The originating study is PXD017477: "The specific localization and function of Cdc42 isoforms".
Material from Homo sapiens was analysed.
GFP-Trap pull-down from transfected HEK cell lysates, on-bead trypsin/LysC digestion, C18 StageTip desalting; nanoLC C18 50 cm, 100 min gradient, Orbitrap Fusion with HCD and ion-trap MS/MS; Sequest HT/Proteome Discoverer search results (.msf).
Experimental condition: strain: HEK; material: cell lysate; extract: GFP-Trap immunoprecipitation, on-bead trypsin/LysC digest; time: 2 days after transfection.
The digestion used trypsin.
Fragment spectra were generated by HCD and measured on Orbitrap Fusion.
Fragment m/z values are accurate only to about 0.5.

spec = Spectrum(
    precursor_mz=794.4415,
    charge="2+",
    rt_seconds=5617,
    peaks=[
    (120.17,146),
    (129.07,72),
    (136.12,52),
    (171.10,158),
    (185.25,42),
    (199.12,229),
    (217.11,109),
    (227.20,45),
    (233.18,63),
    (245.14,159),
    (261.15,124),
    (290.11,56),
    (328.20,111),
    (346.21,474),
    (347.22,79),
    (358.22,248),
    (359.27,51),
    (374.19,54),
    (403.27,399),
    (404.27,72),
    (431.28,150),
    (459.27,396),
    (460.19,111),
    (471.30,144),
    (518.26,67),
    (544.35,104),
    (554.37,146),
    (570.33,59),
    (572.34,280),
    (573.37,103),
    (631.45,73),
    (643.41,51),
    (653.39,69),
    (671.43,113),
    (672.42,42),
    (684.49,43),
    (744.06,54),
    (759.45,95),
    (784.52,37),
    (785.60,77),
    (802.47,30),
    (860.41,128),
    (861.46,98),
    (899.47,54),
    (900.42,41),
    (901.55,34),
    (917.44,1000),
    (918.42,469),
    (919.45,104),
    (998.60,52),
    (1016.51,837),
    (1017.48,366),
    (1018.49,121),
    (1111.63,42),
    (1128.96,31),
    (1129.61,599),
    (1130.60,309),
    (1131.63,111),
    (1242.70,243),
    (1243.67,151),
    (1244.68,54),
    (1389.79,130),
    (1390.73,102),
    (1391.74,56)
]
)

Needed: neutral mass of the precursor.
1586.868 Da, found by subtracting 1.00728 from the m/z and multiplying the difference by 2.

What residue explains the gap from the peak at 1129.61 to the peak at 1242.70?
The gap is 113.09, which matches leucine or isoleucine (L/I), residue mass 113.08.

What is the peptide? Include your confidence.
TPFLLVGTQIDLRD (99%)

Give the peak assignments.
120.17 = Imm-F | 171.10 = a2 | 199.12 = b2 | 290.11 = y2 | 328.20 = b3-H2O | 346.21 = b3 | 403.27 = y3 | 404.27 = y3 isotope | 431.28 = a4 | 459.27 = b4 | 460.19 = b4 isotope | 518.26 = y4 | 544.35 = a5 | 554.37 = b5-H2O | 572.34 = b5 | 573.37 = b5 isotope | 631.45 = y5 | 643.41 = a6 | 653.39 = b6-H2O | 671.43 = b6 | 672.42 = b6 isotope | 744.06 = y13++ | 759.45 = y6 | 785.60 = p-H2O++ | 860.41 = y7 | 899.47 = y8-H2O | 917.44 = y8 | 918.42 = y8 isotope | 998.60 = y9-H2O | 1016.51 = y9 | 1017.48 = y9 isotope | 1111.63 = y10-H2O | 1129.61 = y10 | 1130.60 = y10 isotope | 1242.70 = y11 | 1243.67 = y11 isotope | 1389.79 = y12 | 1390.73 = y12 isotope

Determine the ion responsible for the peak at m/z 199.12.
The signal at m/z 199.12 is annotated b2: the first 2 residues (TP), charge 1+.

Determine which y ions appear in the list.
y2, y3, y4, y5, y6, y7, y8, y9, y10, y11, y12 and y13.